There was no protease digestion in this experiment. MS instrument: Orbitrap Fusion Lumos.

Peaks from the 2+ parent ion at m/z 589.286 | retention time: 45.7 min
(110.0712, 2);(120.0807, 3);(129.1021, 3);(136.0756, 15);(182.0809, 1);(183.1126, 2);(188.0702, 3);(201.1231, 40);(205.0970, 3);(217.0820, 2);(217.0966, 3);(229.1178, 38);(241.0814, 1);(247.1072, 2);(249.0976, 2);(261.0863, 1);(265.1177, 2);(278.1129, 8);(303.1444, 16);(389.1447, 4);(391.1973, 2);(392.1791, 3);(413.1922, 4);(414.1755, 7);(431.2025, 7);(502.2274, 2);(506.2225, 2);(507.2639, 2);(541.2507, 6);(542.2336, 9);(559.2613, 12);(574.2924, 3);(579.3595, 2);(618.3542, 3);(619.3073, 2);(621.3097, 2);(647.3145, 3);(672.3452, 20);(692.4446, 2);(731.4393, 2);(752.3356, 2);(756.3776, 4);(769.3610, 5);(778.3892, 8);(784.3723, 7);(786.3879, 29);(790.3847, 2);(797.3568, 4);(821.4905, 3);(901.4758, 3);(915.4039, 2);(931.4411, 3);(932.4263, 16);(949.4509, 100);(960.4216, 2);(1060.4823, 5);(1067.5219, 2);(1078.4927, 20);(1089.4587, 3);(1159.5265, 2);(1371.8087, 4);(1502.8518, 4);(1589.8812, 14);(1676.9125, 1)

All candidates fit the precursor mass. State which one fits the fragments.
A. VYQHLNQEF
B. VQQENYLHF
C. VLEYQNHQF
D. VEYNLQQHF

(D)
How many b and y ions match? 2 for A, 2 for B, 2 for C and 11 for D.

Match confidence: firm
Explained peaks: 949.4509: y7+ | 201.1231: a2+ | 229.1178: b2+ | 786.3879: y6+ | 1078.4927: y8+ | 672.3452: y5+ | 303.1444: y2+ | 932.4263: y7-NH3+ | 136.0756: immonium Y | 559.2613: y4+ | 542.2336: y4-NH3+ | 278.1129: int(YN) | 431.2025: y3+ | 414.1755: y3-NH3+ | 541.2507: y4-H2O+ | 769.3610: y6-NH3+ | 1060.4823: y8-H2O+ | 413.1922: y3-H2O+ | 120.0807: immonium F | 392.1791: b3+ | 391.1973: int(YNL) | 619.3073: b5+ | 506.2225: b4+ | 110.0712: immonium H | 507.2639: int(LQQH)